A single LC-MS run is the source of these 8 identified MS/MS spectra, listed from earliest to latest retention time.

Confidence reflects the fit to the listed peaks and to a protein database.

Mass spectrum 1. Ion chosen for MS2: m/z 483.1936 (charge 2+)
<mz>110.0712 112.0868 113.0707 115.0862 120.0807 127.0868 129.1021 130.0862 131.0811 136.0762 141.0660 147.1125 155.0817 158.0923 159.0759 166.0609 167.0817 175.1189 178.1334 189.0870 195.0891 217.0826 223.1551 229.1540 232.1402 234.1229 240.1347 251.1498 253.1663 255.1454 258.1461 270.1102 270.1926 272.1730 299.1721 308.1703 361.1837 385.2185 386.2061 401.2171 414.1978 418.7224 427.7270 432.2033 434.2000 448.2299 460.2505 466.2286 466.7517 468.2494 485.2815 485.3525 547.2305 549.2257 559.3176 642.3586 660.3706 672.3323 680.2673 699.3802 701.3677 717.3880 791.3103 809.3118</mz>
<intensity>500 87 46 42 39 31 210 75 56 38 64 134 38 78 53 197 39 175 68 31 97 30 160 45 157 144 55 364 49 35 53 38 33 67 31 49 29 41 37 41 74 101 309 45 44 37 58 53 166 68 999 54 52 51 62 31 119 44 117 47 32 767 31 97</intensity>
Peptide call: GTEMDC(+57.02)PR
Certainty: strong, 90%
Competing matches: none in contention
Mods: carbamidomethylation on C6
Calculated mass: 964.3743 Da
Residues whose order the peaks leave open: G1-T2, E3-M4
Peak annotations:
- y1, 175.1189
- y2, 272.1730
- y3, 432.2033
- y4, 547.2305
- b2, 159.0759
- y1-NH3, 158.0923
- y2-NH3, 255.1454
- b2-H2O, 141.0660
- b3-H2O, 270.1102
- a2, 131.0811
- Imm-R-NH3, 112.0868

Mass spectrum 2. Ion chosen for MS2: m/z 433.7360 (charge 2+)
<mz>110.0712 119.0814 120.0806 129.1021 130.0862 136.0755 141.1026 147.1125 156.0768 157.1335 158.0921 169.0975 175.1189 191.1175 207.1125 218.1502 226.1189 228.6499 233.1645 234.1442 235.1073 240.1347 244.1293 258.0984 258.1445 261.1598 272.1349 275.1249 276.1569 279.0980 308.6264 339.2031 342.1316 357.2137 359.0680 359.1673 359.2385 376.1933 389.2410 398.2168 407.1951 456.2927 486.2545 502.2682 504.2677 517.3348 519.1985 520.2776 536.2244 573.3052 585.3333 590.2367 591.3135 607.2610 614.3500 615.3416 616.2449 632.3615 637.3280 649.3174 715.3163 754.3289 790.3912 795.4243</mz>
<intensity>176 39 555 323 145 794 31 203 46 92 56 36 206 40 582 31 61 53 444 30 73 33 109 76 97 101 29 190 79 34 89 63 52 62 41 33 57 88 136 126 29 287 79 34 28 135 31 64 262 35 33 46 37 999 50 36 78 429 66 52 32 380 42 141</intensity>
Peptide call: AYDIKEK
Certainty: strong, 95%
Competing matches: none in contention
Mods: none
Calculated mass: 865.4545 Da
Residues whose order the peaks leave open: I4-K5
Peak annotations:
- y1, 147.1125
- y2, 276.1569
- y4, 517.3348
- y5, 632.3615
- y6, 795.4243
- y6(2+), 398.2168
- b2, 235.1073
- b5, 591.3135
- y1-H2O, 129.1021
- y1-NH3, 130.0862
- y2-H2O, 258.1445
- y5-H2O, 614.3500
- b5-H2O, 573.3052
- a2, 207.1125
- int(DIK), 357.2137
- int(DIKE), 486.2545
- int(YDIK), 520.2776
- Imm-Y, 136.0755
Probably co-isolated: HHPEDVEPALR (3+), giving y1 175.1189, b2 275.1249, y3 359.2385, y4 456.2927, y5 585.3333, b5 616.2449, b6 715.3163

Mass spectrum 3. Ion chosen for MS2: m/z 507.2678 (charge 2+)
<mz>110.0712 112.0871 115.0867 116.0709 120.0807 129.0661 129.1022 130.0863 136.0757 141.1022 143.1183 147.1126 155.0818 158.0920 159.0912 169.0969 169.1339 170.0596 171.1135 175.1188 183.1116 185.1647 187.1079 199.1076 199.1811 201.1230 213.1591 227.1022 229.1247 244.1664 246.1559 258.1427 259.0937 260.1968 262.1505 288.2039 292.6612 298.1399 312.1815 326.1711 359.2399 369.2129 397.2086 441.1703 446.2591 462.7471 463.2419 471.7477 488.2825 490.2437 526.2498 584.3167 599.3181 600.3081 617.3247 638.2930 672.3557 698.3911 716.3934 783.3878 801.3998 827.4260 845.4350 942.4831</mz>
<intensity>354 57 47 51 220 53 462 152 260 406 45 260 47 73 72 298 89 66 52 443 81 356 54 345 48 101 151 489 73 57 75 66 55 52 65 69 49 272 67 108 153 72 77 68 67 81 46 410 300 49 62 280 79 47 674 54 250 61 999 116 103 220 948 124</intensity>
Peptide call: APEVEELAR
Certainty: very strong, 99%
Competing matches: none in contention
Mods: none
Calculated mass: 1012.5189 Da
Residues whose order the peaks leave open: none
Peak annotations:
- y1, 175.1188
- y2, 246.1559
- y3, 359.2399
- y4, 488.2825
- y5, 617.3247
- y6, 716.3934
- y7, 845.4350
- y8, 942.4831
- y8(2+), 471.7477
- b2, 169.0969
- b3, 298.1399
- b4, 397.2086
- b5, 526.2498
- y1-NH3, 158.0920
- y5-H2O, 599.3181
- y7-H2O, 827.4260
- y8-H2O(2+), 462.7471
- a2, 141.1022
- a4, 369.2129
- int(PE-CO), 199.1076
- int(PE), 227.1022
- int(EE), 259.0937
- int(PEV), 326.1711
- Imm-R-NH3, 112.0871

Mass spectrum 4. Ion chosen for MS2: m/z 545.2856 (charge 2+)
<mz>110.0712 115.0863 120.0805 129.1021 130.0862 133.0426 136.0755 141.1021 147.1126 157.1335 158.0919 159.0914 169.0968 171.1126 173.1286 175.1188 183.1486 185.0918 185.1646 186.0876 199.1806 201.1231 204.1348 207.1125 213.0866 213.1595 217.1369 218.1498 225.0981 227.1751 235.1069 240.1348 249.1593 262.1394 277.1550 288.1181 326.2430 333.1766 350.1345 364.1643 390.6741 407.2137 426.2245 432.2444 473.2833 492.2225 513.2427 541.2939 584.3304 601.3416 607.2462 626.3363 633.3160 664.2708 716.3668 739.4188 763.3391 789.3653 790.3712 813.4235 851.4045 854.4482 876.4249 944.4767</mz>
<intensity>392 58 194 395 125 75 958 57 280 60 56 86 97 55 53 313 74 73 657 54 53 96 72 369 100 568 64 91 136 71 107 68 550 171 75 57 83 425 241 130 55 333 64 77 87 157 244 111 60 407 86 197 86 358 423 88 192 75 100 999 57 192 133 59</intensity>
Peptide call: YLPDQNALR
Certainty: very strong, 99%
Competing matches: none in contention
Mods: none
Calculated mass: 1088.5615 Da
Residues whose order the peaks leave open: Y1-L2, N6-L8
Peak annotations:
- y1, 175.1188
- y4, 473.2833
- y5, 601.3416
- y6, 716.3668
- y7, 813.4235
- y7(2+), 407.2137
- b2, 277.1550
- y1-NH3, 158.0919
- a2, 249.1593
- Imm-Y, 136.0755

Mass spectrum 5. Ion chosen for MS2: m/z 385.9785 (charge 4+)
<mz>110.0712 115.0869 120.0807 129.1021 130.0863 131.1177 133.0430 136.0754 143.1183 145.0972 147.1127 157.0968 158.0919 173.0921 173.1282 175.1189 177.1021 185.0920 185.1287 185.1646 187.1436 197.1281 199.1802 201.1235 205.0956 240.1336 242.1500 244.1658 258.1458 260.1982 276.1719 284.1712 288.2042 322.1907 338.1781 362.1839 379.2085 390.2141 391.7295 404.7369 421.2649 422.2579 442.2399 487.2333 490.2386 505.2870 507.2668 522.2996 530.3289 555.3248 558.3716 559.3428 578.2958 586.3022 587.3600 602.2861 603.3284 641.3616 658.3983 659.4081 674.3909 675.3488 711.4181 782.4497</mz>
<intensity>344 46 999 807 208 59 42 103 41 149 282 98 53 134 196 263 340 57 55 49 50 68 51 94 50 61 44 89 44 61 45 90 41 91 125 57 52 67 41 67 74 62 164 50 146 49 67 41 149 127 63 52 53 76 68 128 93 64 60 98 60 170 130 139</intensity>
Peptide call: QLHQLLPSHVLQK
Certainty: very strong, 99%
Competing matches: none in contention
Mods: none
Calculated mass: 1539.8885 Da
Residues whose order the peaks leave open: Q1-L2, S8-H9, V10-Q12
Peak annotations:
- y1, 147.1127
- y4(2+), 244.1658
- y6, 711.4181
- y7(2+), 404.7369
- b2, 242.1500
- b3, 379.2085
- b4, 507.2668
- y1-H2O, 129.1021
- y1-NH3, 130.0863
- y2-NH3, 258.1458
- b3-NH3, 362.1839
- b4-NH3, 490.2386
- b5-NH3, 603.3284
- Imm-H, 110.0712

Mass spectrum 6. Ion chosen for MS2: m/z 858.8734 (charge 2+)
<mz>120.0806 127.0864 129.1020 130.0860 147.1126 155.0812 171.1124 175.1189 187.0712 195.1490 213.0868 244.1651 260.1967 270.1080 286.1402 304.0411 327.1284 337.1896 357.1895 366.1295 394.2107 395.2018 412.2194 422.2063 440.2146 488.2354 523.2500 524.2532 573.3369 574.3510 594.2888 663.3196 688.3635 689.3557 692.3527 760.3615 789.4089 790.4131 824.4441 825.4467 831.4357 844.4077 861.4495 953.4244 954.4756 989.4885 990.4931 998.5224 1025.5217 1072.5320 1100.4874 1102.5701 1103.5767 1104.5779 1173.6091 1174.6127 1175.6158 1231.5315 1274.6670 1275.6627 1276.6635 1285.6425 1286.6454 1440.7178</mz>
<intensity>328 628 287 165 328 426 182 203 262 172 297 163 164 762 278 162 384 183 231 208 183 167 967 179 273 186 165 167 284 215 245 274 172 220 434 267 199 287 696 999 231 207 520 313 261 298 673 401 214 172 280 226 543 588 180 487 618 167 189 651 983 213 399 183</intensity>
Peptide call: GEVAEMFSYEESNPK
Certainty: strong, 90%
Competing matches: none in contention
Mods: none
Calculated mass: 1715.7349 Da
Residues whose order the peaks leave open: G1-E2, A4-E5, S8-N13
Peak annotations:
- y1, 147.1126
- y2, 244.1651
- y8, 953.4244
- y9, 1100.4874
- y10, 1231.5315
- b2, 187.0712
- b3, 286.1402
- y1-H2O, 129.1020
- y1-NH3, 130.0860
- Imm-F, 120.0806
Probably co-isolated: GPDGLTALEATDNQAIK (2+), giving b2 155.0812, y2 260.1967, b3 270.1080, b4 327.1284, b5 440.2146, y5 573.3369, y6 688.3635, y7 789.4089, y9 989.4885, y10 1102.5701, y11 1173.6091

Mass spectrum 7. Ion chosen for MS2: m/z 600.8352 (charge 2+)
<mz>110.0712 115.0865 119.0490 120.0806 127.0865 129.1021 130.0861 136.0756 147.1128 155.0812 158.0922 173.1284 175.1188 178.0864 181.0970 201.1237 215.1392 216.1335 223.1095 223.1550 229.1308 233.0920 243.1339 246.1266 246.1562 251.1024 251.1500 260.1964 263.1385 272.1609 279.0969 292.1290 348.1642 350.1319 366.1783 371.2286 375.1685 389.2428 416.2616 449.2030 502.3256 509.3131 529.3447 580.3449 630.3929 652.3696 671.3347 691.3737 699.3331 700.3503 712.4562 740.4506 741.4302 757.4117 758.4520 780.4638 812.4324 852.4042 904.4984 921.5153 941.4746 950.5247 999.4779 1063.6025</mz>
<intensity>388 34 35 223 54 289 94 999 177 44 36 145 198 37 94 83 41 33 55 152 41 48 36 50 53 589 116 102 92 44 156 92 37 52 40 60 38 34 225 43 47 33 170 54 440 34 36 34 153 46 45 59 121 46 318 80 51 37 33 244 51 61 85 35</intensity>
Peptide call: HLDYAVLELK
Certainty: very strong, 99%
Competing matches: none in contention
Mods: none
Calculated mass: 1199.6550 Da
Residues whose order the peaks leave open: Y4-V6
Peak annotations:
- y1, 147.1128
- y2, 260.1964
- y3, 389.2428
- y4, 502.3256
- y8, 950.5247
- y9, 1063.6025
- b2, 251.1500
- b3, 366.1783
- b7, 812.4324
- b8, 941.4746
- y1-H2O, 129.1021
- y1-NH3, 130.0861
- y3-H2O, 371.2286
- b3-H2O, 348.1642
- a2, 223.1550
- int(DYAV), 449.2030
- Imm-H, 110.0712
- Imm-Y, 136.0756
Probably co-isolated: DYYQTLGLAR (2+), giving y1 175.1188, y2 246.1562, b2 279.0969, y4 416.2616, y5 529.3447, y6 630.3929, y7 758.4520, y8 921.5153

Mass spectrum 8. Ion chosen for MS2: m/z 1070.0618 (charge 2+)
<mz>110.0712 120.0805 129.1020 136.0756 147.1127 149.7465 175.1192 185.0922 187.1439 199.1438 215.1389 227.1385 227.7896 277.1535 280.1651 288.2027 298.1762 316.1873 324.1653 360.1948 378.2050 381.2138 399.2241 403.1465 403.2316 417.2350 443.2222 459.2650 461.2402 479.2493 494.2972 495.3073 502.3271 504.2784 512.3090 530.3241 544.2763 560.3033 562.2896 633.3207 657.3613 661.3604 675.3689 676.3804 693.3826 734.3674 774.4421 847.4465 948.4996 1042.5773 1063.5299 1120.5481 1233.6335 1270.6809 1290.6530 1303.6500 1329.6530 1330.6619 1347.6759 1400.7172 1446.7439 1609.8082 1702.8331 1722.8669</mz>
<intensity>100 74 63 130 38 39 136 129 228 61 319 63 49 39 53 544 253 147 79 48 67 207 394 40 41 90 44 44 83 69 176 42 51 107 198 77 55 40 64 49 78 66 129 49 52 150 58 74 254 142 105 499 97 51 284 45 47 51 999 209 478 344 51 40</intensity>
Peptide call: TITTLYVGGLGDTITETDLR
Certainty: very strong, 99%
Competing matches: none in contention
Mods: none
Calculated mass: 2138.1107 Da
Residues whose order the peaks leave open: T1-I2
Peak annotations:
- y1, 175.1192
- y2, 288.2027
- y3, 403.2316
- y4, 504.2784
- y5, 633.3207
- y6, 734.3674
- y7, 847.4465
- y8, 948.4996
- y9, 1063.5299
- y10, 1120.5481
- y11, 1233.6335
- y12, 1290.6530
- y13, 1347.6759
- y14, 1446.7439
- y15, 1609.8082
- b2, 215.1389
- b3, 316.1873
- b4, 417.2350
- b5, 530.3241
- b6, 693.3826
- b3-H2O, 298.1762
- b4-H2O, 399.2241
- b5-H2O, 512.3090
- b6-H2O, 675.3689
- b7-H2O, 774.4421
- a2, 187.1439
- a5, 502.3271
- int(LY), 277.1535
- int(TLY-H2O), 360.1948
- int(TLY), 378.2050
- int(TTLY), 479.2493
- Imm-Y, 136.0756

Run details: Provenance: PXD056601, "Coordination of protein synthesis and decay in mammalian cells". Taxon: Mus musculus. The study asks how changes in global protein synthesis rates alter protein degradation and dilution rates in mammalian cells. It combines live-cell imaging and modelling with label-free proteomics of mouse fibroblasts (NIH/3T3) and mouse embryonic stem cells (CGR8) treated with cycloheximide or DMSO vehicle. Digestion was done with trypsin. Spectra were recorded on Orbitrap Exploris 480 using HCD fragmentation.